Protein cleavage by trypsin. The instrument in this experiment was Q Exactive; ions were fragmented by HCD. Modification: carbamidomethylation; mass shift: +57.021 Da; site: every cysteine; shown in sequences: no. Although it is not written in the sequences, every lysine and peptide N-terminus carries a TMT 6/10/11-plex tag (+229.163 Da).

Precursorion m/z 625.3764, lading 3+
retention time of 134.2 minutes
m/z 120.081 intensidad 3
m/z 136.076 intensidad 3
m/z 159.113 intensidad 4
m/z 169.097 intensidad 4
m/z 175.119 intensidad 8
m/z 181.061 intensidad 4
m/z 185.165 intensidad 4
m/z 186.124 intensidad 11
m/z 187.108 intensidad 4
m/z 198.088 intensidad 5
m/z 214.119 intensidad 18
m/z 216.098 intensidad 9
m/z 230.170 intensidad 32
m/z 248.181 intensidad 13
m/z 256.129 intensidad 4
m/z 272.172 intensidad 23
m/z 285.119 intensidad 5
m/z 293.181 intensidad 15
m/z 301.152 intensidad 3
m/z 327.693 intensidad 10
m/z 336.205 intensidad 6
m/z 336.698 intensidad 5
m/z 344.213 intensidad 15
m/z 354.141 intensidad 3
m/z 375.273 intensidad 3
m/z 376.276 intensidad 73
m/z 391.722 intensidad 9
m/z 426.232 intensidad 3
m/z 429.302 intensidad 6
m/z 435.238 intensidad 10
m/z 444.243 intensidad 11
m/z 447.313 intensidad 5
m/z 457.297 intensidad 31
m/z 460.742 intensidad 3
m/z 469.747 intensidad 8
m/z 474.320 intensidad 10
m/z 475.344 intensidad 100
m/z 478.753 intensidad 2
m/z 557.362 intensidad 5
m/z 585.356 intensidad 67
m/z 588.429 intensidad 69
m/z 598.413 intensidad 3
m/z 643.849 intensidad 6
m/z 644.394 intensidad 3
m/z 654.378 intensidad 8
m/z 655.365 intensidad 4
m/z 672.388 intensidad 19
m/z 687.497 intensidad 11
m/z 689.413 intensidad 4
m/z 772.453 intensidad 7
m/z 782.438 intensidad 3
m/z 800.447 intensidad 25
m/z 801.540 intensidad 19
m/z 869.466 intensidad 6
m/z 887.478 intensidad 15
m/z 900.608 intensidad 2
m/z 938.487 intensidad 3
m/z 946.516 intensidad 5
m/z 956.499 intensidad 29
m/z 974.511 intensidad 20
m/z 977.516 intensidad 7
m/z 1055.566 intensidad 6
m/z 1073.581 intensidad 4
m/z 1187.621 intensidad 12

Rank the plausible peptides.
NLQSQSSVNVIVK - near certain

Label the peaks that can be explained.
475.344 -> y2, 376.276 -> y1, 588.429 -> y3, 585.356 -> b3, 230.170 -> cleaved tag, 457.297 -> b2, 956.499 -> b7-H2O, 800.447 -> b5, 974.511 -> b7, 672.388 -> b4, 801.540 -> y5, 214.119 -> VN internal, 887.478 -> b6, 344.213 -> b1, 1187.621 -> b9, 687.497 -> y4, 186.124 -> VN-CO internal, 216.098 -> QS internal, 654.378 -> b4-H2O, 772.453 -> a5, 429.302 -> a2, 869.466 -> b6-H2O, 1055.566 -> b8-H2O, 946.516 -> a7, 557.362 -> a3, 198.088 -> QS-H2O internal, 187.108 -> SV internal, 655.365 -> b4-NH3, 1073.581 -> b8, 169.097 -> SV-H2O internal, 159.113 -> SV-CO internal, 301.152 -> SVN internal, 782.438 -> b5-H2O, 644.394 -> a4, 900.608 -> y6

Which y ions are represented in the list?
y1, y2, y3, y4, y5 and y6.

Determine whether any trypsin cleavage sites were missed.
There are none.

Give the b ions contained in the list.
b1, b2, b3, b4, b5, b6, b7, b8 and b9.